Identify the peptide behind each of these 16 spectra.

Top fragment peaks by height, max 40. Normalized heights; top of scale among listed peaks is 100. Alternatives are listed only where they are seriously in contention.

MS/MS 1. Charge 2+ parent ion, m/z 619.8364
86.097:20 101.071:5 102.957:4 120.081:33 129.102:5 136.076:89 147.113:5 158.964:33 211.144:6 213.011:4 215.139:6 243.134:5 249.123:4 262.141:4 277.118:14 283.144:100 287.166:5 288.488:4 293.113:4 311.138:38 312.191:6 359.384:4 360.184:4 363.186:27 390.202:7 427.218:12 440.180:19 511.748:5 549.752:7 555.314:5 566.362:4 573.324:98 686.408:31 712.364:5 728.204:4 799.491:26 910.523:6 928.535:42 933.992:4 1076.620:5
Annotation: y1 147.113, y2 262.141, y3 363.186, y5 573.324, y5²⁺ 287.166, y6 686.408, y7 799.491, y8 928.535, b2 311.138, b3 440.180, y1-H2O 129.102, y5-H2O 555.314, y8-H2O 910.523, a2 283.144, int LP 211.144, int IT 215.139, int EL 243.134, int FE-CO 249.123, int FE 277.118, int PIT 312.191, int FEL 390.202, int PITD 427.218, L/I immonium 86.097, F immonium 120.081, Y immonium 136.076
Potential peptides: {"YFELLPITDK": "99%"}
Formula: C60H91N11O17 | Error: -1.0 ppm | Matched intensity: 87% | Cleavages seen: 7 of 9 | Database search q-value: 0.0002 | Protein: Threonine synthase (thrC2, A0A060HT42) | Residues: 55-64 | Taxon: Nitrososphaera viennensis

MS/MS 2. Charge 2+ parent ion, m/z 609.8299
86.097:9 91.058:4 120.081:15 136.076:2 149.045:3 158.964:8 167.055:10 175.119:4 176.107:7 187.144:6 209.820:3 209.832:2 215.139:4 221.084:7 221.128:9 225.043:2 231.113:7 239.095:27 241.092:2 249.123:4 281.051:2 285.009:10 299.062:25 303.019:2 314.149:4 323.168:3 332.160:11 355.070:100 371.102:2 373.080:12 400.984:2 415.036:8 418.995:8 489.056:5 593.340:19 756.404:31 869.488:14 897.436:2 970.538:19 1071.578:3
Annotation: y1 175.119, y5 593.340, y6 756.404, y7 869.488, y8 970.538, y9 1071.578, b2 249.123, b2-H2O 231.113, b3-H2O 332.160, a2 221.128, L/I immonium 86.097, F immonium 120.081, Y immonium 136.076
Potential peptides: {"FTTLYGTFLR": "99%"}
Formula: C59H87N13O15 | Error: +0.6 ppm | Matched intensity: 35% | Cleavages seen: 6 of 9 | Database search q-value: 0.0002 | Protein: Putative ubiquinone/menaquinone biosynthesis methyltransferase UbiE (ubiE2, A0A060HGL7) | Residues: 190-199 | Taxon: Nitrososphaera viennensis

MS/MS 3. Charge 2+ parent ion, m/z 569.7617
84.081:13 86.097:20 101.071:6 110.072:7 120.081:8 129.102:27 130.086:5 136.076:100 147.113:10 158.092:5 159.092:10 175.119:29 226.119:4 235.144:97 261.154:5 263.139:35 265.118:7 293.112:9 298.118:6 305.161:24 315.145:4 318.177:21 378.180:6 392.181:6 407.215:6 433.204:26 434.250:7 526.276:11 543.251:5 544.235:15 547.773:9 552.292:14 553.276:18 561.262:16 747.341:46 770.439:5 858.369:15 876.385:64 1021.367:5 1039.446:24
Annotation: y1 147.113, y2 261.154, y3 318.177, y4 433.204, y5 561.262, y6 747.341, y7 876.385, y8 1039.446, b2 263.139, b3 392.181, y1-H2O 129.102, y1-NH3 130.086, y5-H2O 543.251, y5-NH3 544.235, y7-H2O 858.369, a2 235.144, int YE-CO 265.118, int YE 293.112, int WQ 315.145, K-NH3 immonium 84.081, Q immonium 101.071, Y immonium 136.076, W immonium 159.092
Potential peptides: {"VYEWQDGNK": "99%"}
Formula: C51H71N13O17 | Error: -0.2 ppm | Matched intensity: 76% | Cleavages seen: 8 of 8 | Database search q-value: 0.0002 | Protein: Uncharacterized protein (NVIE_005910, A0A060HGU1) | Residues: 945-953 | Taxon: Nitrososphaera viennensis

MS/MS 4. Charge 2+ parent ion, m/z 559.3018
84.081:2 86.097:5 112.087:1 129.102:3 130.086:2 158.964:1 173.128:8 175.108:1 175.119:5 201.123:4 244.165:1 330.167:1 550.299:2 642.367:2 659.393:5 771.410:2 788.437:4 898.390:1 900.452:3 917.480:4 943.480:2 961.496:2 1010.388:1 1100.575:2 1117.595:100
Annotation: y1 175.119, y6 659.393, y7 788.437, y8 917.480, b2 201.123, b3 330.167, b9 943.480, y6-NH3 642.367, y7-NH3 771.410, y8-NH3 900.452, a2 173.128, parent-H2O²⁺ 550.299, parent 1117.595, L/I immonium 86.097, R-NH3 immonium 112.087
Potential peptides: {"SLEESGALRR": "90%"}
Formula: C45H80N16O17 | Error: +0.3 ppm | Matched intensity: 90% | Cleavages seen: 4 of 9 | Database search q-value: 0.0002 | Protein: A-type ATP synthase subunit B (atpB, A0A060HSU8) | Residues: 202-211 | Taxon: Nitrososphaera viennensis

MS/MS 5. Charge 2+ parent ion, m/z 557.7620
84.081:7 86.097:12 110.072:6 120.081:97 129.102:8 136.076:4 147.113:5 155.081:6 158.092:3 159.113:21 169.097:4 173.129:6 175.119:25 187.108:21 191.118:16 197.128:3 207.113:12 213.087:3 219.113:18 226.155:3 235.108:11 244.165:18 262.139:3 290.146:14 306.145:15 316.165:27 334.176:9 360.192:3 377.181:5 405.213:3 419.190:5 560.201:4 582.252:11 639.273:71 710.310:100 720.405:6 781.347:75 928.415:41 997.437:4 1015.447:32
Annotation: y1 175.119, y2 290.146, y3 419.190, y4 582.252, y5 639.273, y6 710.310, y7 781.347, y8 928.415, y9 1015.447, b2 187.108, b3 334.176, b4 405.213, y1-NH3 158.092, y9-H2O 997.437, b2-H2O 169.097, b3-H2O 316.165, a2 159.113, int FA-CO 191.118, int SF-CO 207.113, int FA 219.113, int SF 235.108, int SFA 306.145, int SFAA 377.181, F immonium 120.081, Y immonium 136.076
Potential peptides: {"VSFAAGYEDR": "99%"}
Formula: C49H71N13O17 | Error: +0.3 ppm | Matched intensity: 87% | Cleavages seen: 9 of 9 | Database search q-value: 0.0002 | Protein: Exo-alpha-sialidase (NVIE_022460, A0A060HTT7) | Residues: 411-420 | Taxon: Nitrososphaera viennensis

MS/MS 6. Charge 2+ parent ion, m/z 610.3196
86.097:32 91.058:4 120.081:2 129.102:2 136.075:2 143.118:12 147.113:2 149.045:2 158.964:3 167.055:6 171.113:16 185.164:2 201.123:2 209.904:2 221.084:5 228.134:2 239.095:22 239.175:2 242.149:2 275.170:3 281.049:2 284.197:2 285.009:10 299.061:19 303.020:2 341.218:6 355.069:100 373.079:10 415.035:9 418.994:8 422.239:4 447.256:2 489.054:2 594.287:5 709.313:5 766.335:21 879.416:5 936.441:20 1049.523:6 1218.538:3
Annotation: y1 147.113, y9 879.416, b2 228.134, b3 341.218, y1-H2O 129.102, L/I immonium 86.097, F immonium 120.081
Potential peptides: {"NILTPGFSADGK": "90%"}
Formula: C54H86N14O18 | Error: +0.2 ppm | Matched intensity: 14% | Cleavages seen: 3 of 11 | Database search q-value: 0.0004 | Protein: Putative Mn2+-dependent serine/threonine protein kinase (NVIE_007880, A0A060HP79) | Residues: 216-227 | Taxon: Nitrososphaera viennensis

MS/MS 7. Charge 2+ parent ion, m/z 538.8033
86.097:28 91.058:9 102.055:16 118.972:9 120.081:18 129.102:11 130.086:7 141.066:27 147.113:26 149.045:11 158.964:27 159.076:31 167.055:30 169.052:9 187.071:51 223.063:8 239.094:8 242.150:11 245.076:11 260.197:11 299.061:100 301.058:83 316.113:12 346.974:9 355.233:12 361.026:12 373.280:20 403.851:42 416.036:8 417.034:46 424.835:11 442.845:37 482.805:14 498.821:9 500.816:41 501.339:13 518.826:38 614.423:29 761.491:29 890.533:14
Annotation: y1 147.113, y2 260.197, y3 373.280, y4 501.339, y5 614.423, y6 761.491, y7 890.533, b2 187.071, b3 316.113, y1-H2O 129.102, y1-NH3 130.086, a2 159.076, int LQL 355.233, L/I immonium 86.097, E immonium 102.055, F immonium 120.081
Potential peptides: {"ADEFLQLLK": "99%"}
Formula: C50H81N11O15 | Error: +0.6 ppm | Matched intensity: 35% | Cleavages seen: 7 of 8 | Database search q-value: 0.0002 | Protein: Luciferase-like monooxygenase family protein (NVIE_023720, A0A060HU45) | Residues: 141-149 | Taxon: Nitrososphaera viennensis

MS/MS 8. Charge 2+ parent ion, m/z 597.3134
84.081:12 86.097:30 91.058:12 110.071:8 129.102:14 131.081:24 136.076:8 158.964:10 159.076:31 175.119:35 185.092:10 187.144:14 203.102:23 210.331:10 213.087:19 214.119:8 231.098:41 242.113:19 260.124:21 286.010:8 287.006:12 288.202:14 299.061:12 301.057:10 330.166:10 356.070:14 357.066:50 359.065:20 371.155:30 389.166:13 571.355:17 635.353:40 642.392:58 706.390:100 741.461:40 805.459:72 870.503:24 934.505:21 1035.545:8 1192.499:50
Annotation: y1 175.119, y2 288.202, y5 635.353, y6 706.390, y7 805.459, y8 934.505, y9 1035.545, b2 159.076, b3 260.124, b4 389.166, y5-CH4SO 571.355, y6-CH4SO 642.392, y7-CH4SO 741.461, y8-CH4SO 870.503, b3-H2O 242.113, b4-H2O 371.155, a2 131.081, int TE-CO 203.102, int TE-H2O 213.087, int TE 231.098, int TEV 330.166, L/I immonium 86.097
Potential peptides: {"SATEVASM[+15.9949]ILR": "99%"}
Formula: C49H88N14O18S | Error: +0.1 ppm | Matched intensity: 71% | Cleavages seen: 7 of 10 | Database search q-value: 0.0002 | Protein: Archaeal thermosome (ths5, A0A060HJE7) | Residues: 512-522 | Taxon: Nitrososphaera viennensis

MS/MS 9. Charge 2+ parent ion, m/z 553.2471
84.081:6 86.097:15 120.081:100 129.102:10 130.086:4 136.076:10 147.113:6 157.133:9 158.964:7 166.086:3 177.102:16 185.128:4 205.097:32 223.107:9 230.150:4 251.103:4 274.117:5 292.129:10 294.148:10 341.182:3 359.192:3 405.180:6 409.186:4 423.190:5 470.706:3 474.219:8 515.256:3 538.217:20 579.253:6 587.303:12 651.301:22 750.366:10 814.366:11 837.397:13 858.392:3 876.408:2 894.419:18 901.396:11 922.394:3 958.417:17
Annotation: y1 147.113, y2 294.148, y3 423.190, y4 538.217, y5 651.301, y6 814.366, y7 901.396, y8 958.417, b2 205.097, b3 292.129, y1-H2O 129.102, y1-NH3 130.086, y2-CH4SO 230.150, y3-CH4SO 359.192, y3-H2O 405.180, y4-CH4SO 474.219, y5-CH4SO 587.303, y6-CH4SO 750.366, y7-CH4SO 837.397, y8-CH4SO 894.419, y8-H2O²⁺ 470.706, b3-H2O 274.117, a2 177.102, int SY-CO 223.107, int SY 251.103, K-NH3 immonium 84.081, L/I immonium 86.097, F immonium 120.081, Y immonium 136.076
Potential peptides: {"FGSYLDEM[+15.9949]K": "99%"}
Formula: C49H72N10O17S | Error: -0.1 ppm | Matched intensity: 89% | Cleavages seen: 8 of 8 | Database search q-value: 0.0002 | Protein: Uncharacterized protein (NVIE_017410, A0A060HKK3) | Residues: 129-137 | Taxon: Nitrososphaera viennensis

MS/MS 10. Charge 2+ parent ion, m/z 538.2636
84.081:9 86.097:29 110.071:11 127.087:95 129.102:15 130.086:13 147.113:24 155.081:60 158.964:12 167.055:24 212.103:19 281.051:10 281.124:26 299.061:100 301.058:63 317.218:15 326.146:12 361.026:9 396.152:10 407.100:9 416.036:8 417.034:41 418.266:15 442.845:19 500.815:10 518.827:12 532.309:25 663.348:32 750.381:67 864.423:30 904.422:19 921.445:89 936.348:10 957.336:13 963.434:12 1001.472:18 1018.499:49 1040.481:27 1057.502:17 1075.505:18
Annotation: y1 147.113, y3 317.218, y4 418.266, y5 532.309, y6 663.348, y7 750.381, y8 864.423, y9 921.445, y10 1018.499, b2 155.081, b3 212.103, b4 326.146, y1-H2O 129.102, y1-NH3 130.086, y9-NH3 904.422, y10-NH3 1001.472, b5-NH3 396.152, a2 127.087, K-NH3 immonium 84.081, L/I immonium 86.097
Potential peptides: {"GPGNSMNTGLK": "99%"}
Formula: C43H74N14O16S | Error: -0.1 ppm | Matched intensity: 59% | Cleavages seen: 9 of 10 | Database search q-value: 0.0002

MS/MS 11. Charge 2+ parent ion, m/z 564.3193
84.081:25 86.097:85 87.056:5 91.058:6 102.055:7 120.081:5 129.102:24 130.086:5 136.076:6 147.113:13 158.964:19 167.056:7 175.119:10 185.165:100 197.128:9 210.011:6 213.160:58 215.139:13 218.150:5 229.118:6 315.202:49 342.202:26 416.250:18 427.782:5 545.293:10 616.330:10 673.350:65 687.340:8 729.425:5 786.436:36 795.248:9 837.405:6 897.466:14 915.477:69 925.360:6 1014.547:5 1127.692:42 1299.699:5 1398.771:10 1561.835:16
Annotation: y1 147.113, y2 218.150, y3 315.202, y4 416.250, y5 545.293, y6 616.330, y7 673.350, y8 786.436, y9 915.477, y10 1014.547, b2 213.160, b3 342.202, y1-H2O 129.102, y1-NH3 130.086, y9-H2O 897.466, a2 185.165, int VE 229.118, K-NH3 immonium 84.081, L/I immonium 86.097, E immonium 102.055
Potential peptides: {"LVELGAETPAK": "99%"}
Formula: C50H86N12O17 | Error: +0.6 ppm | Matched intensity: 76% | Cleavages seen: 10 of 10 | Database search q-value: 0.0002

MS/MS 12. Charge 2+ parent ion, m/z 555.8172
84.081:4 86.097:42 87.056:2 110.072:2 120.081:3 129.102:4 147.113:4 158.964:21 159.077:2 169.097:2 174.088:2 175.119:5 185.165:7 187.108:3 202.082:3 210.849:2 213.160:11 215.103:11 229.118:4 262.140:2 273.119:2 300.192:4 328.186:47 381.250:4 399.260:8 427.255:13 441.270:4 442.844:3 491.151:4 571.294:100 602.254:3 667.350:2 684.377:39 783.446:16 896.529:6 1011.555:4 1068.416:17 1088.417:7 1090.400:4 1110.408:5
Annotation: y1 175.119, y5 571.294, y6 684.377, y7 783.446, y8 896.529, y9 1011.555, b2 215.103, b3 328.186, b4 427.255, y6-NH3 667.350, a2 187.108, a3 300.192, a4 399.260, int PA 169.097, int LV-CO 185.165, int LV 213.160, int DL 229.118, int VIPA 381.250, int DLVI 441.270, L/I immonium 86.097, N immonium 87.056
Potential peptides: {"VDLVIPANNR": "99%"}
Formula: C48H83N15O15 | Error: +0.5 ppm | Matched intensity: 78% | Cleavages seen: 6 of 9 | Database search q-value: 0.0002 | Protein: Small ribosomal subunit protein uS2 (rps2p, A0A060HFP8) | Residues: 183-192 | Taxon: Nitrososphaera viennensis

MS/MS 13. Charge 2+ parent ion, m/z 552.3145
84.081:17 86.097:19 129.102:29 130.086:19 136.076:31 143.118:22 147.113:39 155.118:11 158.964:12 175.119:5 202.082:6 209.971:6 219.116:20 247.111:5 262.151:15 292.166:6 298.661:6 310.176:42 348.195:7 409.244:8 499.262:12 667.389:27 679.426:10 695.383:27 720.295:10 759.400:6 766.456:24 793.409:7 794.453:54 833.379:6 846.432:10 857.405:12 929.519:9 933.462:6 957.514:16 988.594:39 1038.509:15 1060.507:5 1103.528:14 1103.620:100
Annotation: y1 147.113, y2 310.176, y3 409.244, y8 988.594, b4 499.262, b5²⁺ 298.661, b6 695.383, b6²⁺ 348.195, b7 794.453, b8 957.514, y1-H2O 129.102, y1-NH3 130.086, y2-H2O 292.166, a6 667.389, a7 766.456, a8 929.519, parent 1103.620, K-NH3 immonium 84.081, L/I immonium 86.097, Y immonium 136.076
Potential peptides: {"DIRNPVVYK": "99%"}
Formula: C50H82N14O14 | Error: +0.9 ppm | Matched intensity: 72% | Cleavages seen: 6 of 8 | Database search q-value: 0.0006 | Protein: Uncharacterized protein (NVIE_1297, A0A060HJR8) | Residues: 53-61 | Taxon: Nitrososphaera viennensis

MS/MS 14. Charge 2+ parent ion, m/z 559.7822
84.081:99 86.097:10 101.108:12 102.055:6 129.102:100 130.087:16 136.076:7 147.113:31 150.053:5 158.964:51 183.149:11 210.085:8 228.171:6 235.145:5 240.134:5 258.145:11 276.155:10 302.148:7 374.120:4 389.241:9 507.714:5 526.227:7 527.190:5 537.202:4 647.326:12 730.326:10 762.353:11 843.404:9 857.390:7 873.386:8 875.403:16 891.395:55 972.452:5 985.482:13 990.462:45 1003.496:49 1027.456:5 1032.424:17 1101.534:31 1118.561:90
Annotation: y1 147.113, y2 276.155, y3 389.241, y5 647.326, y6 762.353, y7 891.395, y8 990.462, b2 228.171, b6 730.326, b7 843.404, b8 972.452, y1-H2O 129.102, y1-NH3 130.087, y2-H2O 258.145, y7-H2O 873.386, a1 101.108, parent 1118.561, int EDE 374.120, K-NH3 immonium 84.081, L/I immonium 86.097, E immonium 102.055
Potential peptides: {"KVEDEELEK": "99%"}
Formula: C47H79N11O20 | Error: -0.4 ppm | Matched intensity: 69% | Cleavages seen: 7 of 8 | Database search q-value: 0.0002 | Protein: Proteasome subunit alpha (psmA1, A0A060HMB0) | Residues: 223-231 | Taxon: Nitrososphaera viennensis

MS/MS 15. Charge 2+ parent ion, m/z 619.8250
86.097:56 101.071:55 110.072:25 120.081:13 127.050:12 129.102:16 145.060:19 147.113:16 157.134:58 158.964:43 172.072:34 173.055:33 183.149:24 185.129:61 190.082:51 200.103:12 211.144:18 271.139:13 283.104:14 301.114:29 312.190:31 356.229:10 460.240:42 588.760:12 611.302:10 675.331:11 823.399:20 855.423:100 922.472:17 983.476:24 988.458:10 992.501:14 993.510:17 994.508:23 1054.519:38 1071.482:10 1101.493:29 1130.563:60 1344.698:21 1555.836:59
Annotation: y1 147.113, y5 611.302, y7 855.423, y9 983.476, y10 1054.519, b2 185.129, y1-H2O 129.102, a2 157.134, int AGA 200.103, L/I immonium 86.097, F immonium 120.081
Potential peptides: {"ALAGAPFFETSK": "90%"}
Formula: C58H87N13O17 | Error: +0.9 ppm | Matched intensity: 35% | Cleavages seen: 5 of 11 | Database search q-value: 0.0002 | Protein: L-aspartate dehydrogenase (nadX, A0A060HLV1) | Residues: 159-170 | Taxon: Nitrososphaera viennensis

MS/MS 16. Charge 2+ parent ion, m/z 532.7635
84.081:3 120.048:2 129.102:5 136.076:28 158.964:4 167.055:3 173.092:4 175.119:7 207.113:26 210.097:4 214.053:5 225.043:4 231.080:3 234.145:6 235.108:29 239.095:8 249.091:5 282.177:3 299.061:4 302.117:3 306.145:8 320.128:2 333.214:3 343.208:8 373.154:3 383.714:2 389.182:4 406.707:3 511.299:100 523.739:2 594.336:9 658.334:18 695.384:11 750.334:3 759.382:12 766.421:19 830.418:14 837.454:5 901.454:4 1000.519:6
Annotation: y1 175.119, y3 343.208, y5 511.299, y6 658.334, y7 759.382, y8 830.418, y9 901.454, b2 235.108, b3 306.145, y6-CH4SO 594.336, y7-CH4SO 695.384, y8-CH4SO 766.421, y8-H2O²⁺ 406.707, y9-CH4SO 837.454, b4-H2O 389.182, a2 207.113, int AT 173.092, int TM[+15.9949]-H2O 231.080, int TM[+15.9949] 249.091, int ATM[+15.9949]-H2O 302.117, int ATM[+15.9949] 320.128, Y immonium 136.076
Potential peptides: {"YAATM[+15.9949]PAPAR": "99%"}
Formula: C46H73N13O14S | Error: +0.4 ppm | Matched intensity: 82% | Cleavages seen: 7 of 9 | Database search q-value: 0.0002 | Protein: histidine kinase (NVIE_005590, A0A060HDF3) | Residues: 175-184 | Taxon: Nitrososphaera viennensis

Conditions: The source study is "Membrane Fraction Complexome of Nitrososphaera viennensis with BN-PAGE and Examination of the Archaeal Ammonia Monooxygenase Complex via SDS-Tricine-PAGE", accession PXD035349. The biological material was derived from Nitrososphaera viennensis EN76. Peptides were generated by digestion with trypsin. The peptides were measured on Q Exactive HF. Peaks come from MaxQuant's processed lists, in which most multiply charged fragments are given as 1+.